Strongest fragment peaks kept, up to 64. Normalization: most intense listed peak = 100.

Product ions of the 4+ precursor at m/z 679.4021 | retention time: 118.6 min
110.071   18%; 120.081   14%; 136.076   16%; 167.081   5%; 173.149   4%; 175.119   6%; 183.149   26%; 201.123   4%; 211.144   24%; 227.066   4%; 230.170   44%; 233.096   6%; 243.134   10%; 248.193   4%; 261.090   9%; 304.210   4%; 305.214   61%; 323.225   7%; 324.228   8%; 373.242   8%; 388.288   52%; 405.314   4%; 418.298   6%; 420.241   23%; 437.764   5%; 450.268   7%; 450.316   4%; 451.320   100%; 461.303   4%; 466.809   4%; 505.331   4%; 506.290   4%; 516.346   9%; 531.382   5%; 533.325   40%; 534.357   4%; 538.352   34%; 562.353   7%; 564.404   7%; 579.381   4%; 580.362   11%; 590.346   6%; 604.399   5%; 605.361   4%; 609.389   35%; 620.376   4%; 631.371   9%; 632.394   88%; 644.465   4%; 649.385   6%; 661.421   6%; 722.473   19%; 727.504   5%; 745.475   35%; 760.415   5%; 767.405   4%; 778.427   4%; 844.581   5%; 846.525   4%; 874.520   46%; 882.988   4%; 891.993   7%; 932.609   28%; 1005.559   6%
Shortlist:
- [TMTpro]-DIVIEMEDTK[TMTpro]PLLASK[TMTpro], probability 99%
PTMs: a TMTpro tag on the N-terminus, a TMTpro tag on K10 and a TMTpro tag on K16
Molecular formula: C103[13C]21H211N21[15N]6O36S
Calculated mass: 2713.5757 Da
Error: +1.3 ppm
Share of listed intensity explained: 69%
Bond coverage: 11 of 15
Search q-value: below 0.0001
Source protein: Myoferlin (MYOF, Q9NZM1)
Residues: 1427-1442
Protein's organism: Homo sapiens
Neutral mass: 2713.579 Da
Stretches of unproven order: E7-K10, P11-L12
Annotation: 183.149: internal PL-CO | 211.144: internal PL | 233.096: internal EM-CO | 243.134: internal IE | 261.090: internal EM | 305.214: tag ion | 324.228: internal PLL | 420.241: b(1)+ | 451.320: y(1)+ | 466.809: y(6)++ | 505.331: a(2)+ | 516.346: internal TK[TMTpro]-H2O | 533.325: b(2)+ | 534.357: internal TK[TMTpro] | 538.352: y(2)+ | 604.399: a(3)+ | 609.389: y(3)+ | 631.371: internal DTK[TMTpro]-H2O | 632.394: b(3)+ | 649.385: internal DTK[TMTpro] | 722.473: y(4)+ | 745.475: b(4)+ | 778.427: internal EDTK[TMTpro] | 846.525: a(5)+ | 874.520: b(5)+ | 882.988: b(10)-H2O++ | 891.993: b(10)++ | 932.609: y(6)+ | 1005.559: b(6)+

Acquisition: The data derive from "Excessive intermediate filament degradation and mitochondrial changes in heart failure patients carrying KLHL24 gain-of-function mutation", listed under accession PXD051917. Derived from Homo sapiens. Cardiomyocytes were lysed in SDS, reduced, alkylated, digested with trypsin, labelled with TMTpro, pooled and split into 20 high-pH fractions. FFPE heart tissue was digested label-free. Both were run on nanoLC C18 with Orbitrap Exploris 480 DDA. Proteolysis was carried out with trypsin. Fragment spectra were generated by HCD and measured on Orbitrap Exploris 480.